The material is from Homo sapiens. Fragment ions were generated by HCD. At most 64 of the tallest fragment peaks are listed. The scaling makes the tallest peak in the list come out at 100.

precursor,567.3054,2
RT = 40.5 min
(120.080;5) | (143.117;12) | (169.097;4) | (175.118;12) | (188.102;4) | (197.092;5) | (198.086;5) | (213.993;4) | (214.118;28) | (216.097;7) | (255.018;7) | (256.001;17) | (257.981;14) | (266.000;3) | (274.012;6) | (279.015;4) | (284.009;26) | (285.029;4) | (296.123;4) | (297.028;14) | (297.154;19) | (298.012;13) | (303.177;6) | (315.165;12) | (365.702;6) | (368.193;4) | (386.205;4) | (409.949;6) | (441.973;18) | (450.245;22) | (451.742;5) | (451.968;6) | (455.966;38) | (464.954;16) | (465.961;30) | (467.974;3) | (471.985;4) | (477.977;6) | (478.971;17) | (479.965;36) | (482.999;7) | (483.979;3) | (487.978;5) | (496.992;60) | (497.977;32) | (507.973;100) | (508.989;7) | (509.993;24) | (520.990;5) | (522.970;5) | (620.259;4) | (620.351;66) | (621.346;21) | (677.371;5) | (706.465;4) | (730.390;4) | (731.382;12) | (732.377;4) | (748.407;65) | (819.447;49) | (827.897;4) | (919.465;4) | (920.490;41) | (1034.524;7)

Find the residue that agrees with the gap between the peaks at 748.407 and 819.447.
Here the gap is 71.040, a match for alanine (A) with its residue mass of 71.037.

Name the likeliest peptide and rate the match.
VNTAQGLFQR (near certain, 99%)

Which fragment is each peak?
imm F (120.080); y_1 (175.118); b_2-NH3 (197.092); b_2 (214.118); b_3-H2O (297.154); y_2 (303.177); b_3 (315.165); b_4-H2O (368.193); b_4 (386.205); y_3 (450.245); y_8-H2O++ (451.742); y_5 (620.351); y_6-NH3 (731.382); y_6 (748.407); y_7 (819.447); y_8 (920.490); y_9 (1034.524)